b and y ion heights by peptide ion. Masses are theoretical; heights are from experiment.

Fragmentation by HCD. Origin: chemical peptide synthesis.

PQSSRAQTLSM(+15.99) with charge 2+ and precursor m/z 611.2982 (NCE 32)
1124.54 | 15 (y10)
1056.54 | 14 (b10)
996.48 | 46 (y9)
969.51 | 47 (b9)
856.43 | 13 (b8)
755.38 | 16 (b7)
485.26 | 12 (b9++)
428.72 | 32 (b8++)
378.19 | 12 (b7++)
253.09 | 89 (y2)
226.12 | 30 (b2)
166.05 | 100 (y1)

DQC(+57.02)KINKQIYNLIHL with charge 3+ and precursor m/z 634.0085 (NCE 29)
1015.50 | 3 (b8)
1013.58 | 9 (y8)
887.44 | 11 (b7)
885.52 | 31 (y7)
828.97 | 31 (y13++)
816.43 | 17 (b13++)
772.44 | 51 (y6)
759.89 | 20 (b12++)
759.35 | 11 (b6)
748.95 | 11 (y12++)
703.35 | 9 (b11++)
684.90 | 9 (y11++)
646.33 | 9 (b10++)
645.30 | 17 (b5)
609.37 | 17 (y5)
571.34 | 9 (y9++)
564.80 | 23 (b9++)
532.22 | 3 (b4)
508.25 | 31 (b8++)
507.29 | 6 (y8++)
495.33 | 9 (y4)
444.22 | 6 (b7++)
443.26 | 3 (y7++)
404.12 | 14 (b3)
386.72 | 3 (y6++)
382.24 | 14 (y3)
269.16 | 100 (y2)
244.09 | 40 (b2)
132.10 | 14 (y1)

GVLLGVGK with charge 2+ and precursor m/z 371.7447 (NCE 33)
586.39 | 50 (y6)
473.31 | 64 (y5)
440.29 | 2 (b5)
383.27 | 4 (b4)
360.22 | 100 (y4)
303.20 | 23 (y3)
270.18 | 19 (b3)
204.13 | 95 (y2)
157.10 | 33 (b2)
147.11 | 14 (y1)

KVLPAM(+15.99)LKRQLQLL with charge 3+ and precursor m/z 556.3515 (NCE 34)
1326.79 | 7 (y11)
1229.74 | 7 (y10)
1158.70 | 3 (y9)
1011.67 | 10 (y8)
898.58 | 13 (y7)
770.49 | 37 (y6)
769.98 | 20 (y13++)
769.46 | 3 (b7)
768.48 | 10 (b13++)
720.44 | 60 (y12++)
711.93 | 33 (b12++)
663.90 | 100 (y11++)
656.38 | 17 (b6)
647.91 | 17 (b11++)
615.37 | 10 (y10++)
614.39 | 3 (y5)
591.36 | 7 (b10++)
579.85 | 7 (y9++)
509.34 | 27 (b5)
373.24 | 7 (y3)
341.25 | 50 (b3)
328.69 | 10 (b6++)
245.19 | 63 (y2)
228.17 | 23 (b2)
132.10 | 90 (y1)

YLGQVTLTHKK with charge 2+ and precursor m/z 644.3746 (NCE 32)
1141.64 | 3 (b10)
1124.68 | 7 (y10)
1013.54 | 3 (b9)
1011.59 | 100 (y9)
954.57 | 7 (y8)
826.51 | 46 (y7)
727.45 | 60 (y6)
662.35 | 2 (b6)
626.40 | 14 (y5)
562.84 | 28 (y10++)
561.30 | 5 (b5)
513.31 | 25 (y4)
506.30 | 49 (y9++)
477.79 | 4 (y8++)
462.23 | 14 (b4)
413.76 | 4 (y7++)
412.27 | 25 (y3)
334.18 | 12 (b3)
277.15 | 55 (b2)
275.21 | 16 (y2)
147.11 | 13 (y1)

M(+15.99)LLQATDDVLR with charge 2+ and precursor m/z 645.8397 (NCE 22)
1143.64 | 4 (y10)
1116.56 | 3 (b10)
1030.55 | 65 (y9)
1003.48 | 3 (b9)
917.47 | 96 (y8)
904.41 | 2 (b8)
789.41 | 74 (y7)
718.37 | 44 (y6)
674.35 | 4 (b6)
617.33 | 16 (y5)
573.31 | 21 (b5)
572.32 | 1 (y10++)
515.78 | 15 (y9++)
502.27 | 32 (b4)
459.24 | 3 (y8++)
387.27 | 6 (y3)
374.21 | 100 (b3)
288.20 | 8 (y2)
261.13 | 94 (b2)
175.12 | 9 (y1)

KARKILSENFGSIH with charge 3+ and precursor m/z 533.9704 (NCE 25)
926.58 | 2 (b8)
890.40 | 7 (y8)
803.37 | 5 (y7)
736.40 | 7 (y13++)
722.92 | 53 (b13++)
710.50 | 4 (b6)
700.89 | 2 (y12++)
674.33 | 14 (y6)
666.38 | 23 (b12++)
622.86 | 5 (b11++)
597.42 | 4 (b5)
594.35 | 18 (b10++)
560.28 | 18 (y5)
520.81 | 21 (b9++)
484.34 | 2 (b4)
463.79 | 35 (b8++)
445.70 | 2 (y8++)
413.21 | 21 (y4)
399.27 | 12 (b7++)
356.19 | 4 (y3)
355.76 | 28 (b6++)
337.67 | 2 (y6++)
299.21 | 5 (b5++)
269.16 | 5 (y2)
156.08 | 100 (y1)

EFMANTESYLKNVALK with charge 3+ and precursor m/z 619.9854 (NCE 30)
1265.71 | 2 (y11)
1164.66 | 6 (y10)
1035.62 | 16 (y9)
948.59 | 8 (y8)
864.95 | 2 (y15++)
791.42 | 57 (y14++)
785.52 | 8 (y7)
725.90 | 100 (y13++)
690.38 | 65 (y12++)
672.44 | 10 (y6)
633.36 | 37 (y11++)
582.83 | 10 (y10++)
544.35 | 8 (y5)
518.31 | 11 (y9++)
474.80 | 2 (y8++)
430.30 | 1 (y4)
408.16 | 2 (b3)
331.23 | 7 (y3)
277.12 | 17 (b2)
260.20 | 11 (y2)
147.11 | 18 (y1)

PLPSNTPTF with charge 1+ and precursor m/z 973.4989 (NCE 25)
876.45 | 5 (y8)
808.42 | 4 (b8)
763.36 | 100 (y7)
707.37 | 2 (b7)
610.32 | 38 (b6)
579.28 | 1 (y5)
509.27 | 6 (b5)
465.23 | 6 (y4)
395.23 | 2 (b4)
364.19 | 14 (y3)
308.20 | 1 (b3)
211.14 | 3 (b2)

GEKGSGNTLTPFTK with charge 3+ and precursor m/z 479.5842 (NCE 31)
844.42 | 3 (b9)
807.46 | 5 (y7)
731.33 | 32 (b8)
706.41 | 18 (y6)
630.28 | 28 (b7)
593.33 | 100 (y5)
516.24 | 10 (b6)
492.28 | 92 (y4)
473.24 | 3 (b10++)
459.22 | 5 (b5)
395.23 | 26 (y3)
372.19 | 4 (b4)
366.17 | 9 (b8++)
315.65 | 2 (b7++)
315.17 | 3 (b3)
297.17 | 7 (y5++)
248.16 | 32 (y2)
246.64 | 20 (y4++)
187.07 | 9 (b2)
147.11 | 10 (y1)

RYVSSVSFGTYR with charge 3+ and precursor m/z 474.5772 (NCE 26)
829.42 | 2 (y7)
779.40 | 26 (b7)
730.35 | 65 (y6)
692.37 | 46 (b6)
643.32 | 44 (y5)
593.30 | 64 (b5)
506.27 | 6 (b4)
496.25 | 100 (y4)
439.23 | 11 (y3)
419.24 | 4 (b3)
390.21 | 11 (b7++)
365.68 | 7 (y6++)
346.69 | 1 (b6++)
338.18 | 5 (y2)
322.16 | 12 (y5++)
320.17 | 1 (b2)
175.12 | 2 (y1)

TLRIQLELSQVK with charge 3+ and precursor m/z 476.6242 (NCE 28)
854.51 | 27 (b7)
816.48 | 30 (y7)
725.47 | 36 (b6)
703.40 | 62 (y6)
663.91 | 32 (y11++)
641.38 | 1 (b11++)
612.38 | 80 (b5)
607.37 | 74 (y10++)
574.36 | 100 (y5)
484.32 | 18 (b4)
461.27 | 60 (y4)
427.76 | 9 (b7++)
408.74 | 3 (y7++)
374.24 | 7 (y3)
371.24 | 14 (b3)
363.24 | 14 (b6++)
306.70 | 36 (b5++)
287.68 | 7 (y5++)
246.18 | 15 (y2)
215.14 | 15 (b2)
186.12 | 1 (b3++)
147.11 | 9 (y1)